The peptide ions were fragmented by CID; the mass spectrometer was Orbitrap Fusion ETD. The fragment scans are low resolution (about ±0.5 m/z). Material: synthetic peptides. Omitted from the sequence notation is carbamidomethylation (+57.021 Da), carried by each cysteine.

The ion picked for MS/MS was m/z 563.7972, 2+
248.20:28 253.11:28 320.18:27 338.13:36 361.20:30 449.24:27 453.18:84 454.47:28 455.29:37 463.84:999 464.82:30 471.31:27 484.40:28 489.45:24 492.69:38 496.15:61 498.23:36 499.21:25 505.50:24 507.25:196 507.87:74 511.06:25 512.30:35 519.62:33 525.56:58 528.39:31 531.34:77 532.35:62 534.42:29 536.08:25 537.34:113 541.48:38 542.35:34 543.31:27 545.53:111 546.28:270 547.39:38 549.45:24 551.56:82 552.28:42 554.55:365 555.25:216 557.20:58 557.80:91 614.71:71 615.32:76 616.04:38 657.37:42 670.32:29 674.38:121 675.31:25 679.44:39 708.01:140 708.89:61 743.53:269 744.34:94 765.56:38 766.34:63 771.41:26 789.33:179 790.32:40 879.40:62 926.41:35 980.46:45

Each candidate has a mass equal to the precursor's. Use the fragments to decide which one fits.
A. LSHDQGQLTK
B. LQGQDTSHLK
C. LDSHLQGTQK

LSHDQGQLTK, choice A.

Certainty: confident
Matched peaks: 248.20 (y2), 361.20 (y3), 546.28 (y5), 674.38 (y6), 789.33 (y7), 926.41 (y8), 463.84 (y8++), 507.25 (y9++), 338.13 (b3), 453.18 (b4), 766.34 (b7), 879.40 (b8), 980.46 (b9), 471.31 (y4-H2O), 657.37 (y6-NH3), 771.41 (y7-H2O), 320.18 (b3-H2O), 554.55 (parent-H2O++), 547.39 (y5 13C), 675.31 (y6 13C), 790.32 (y7 13C)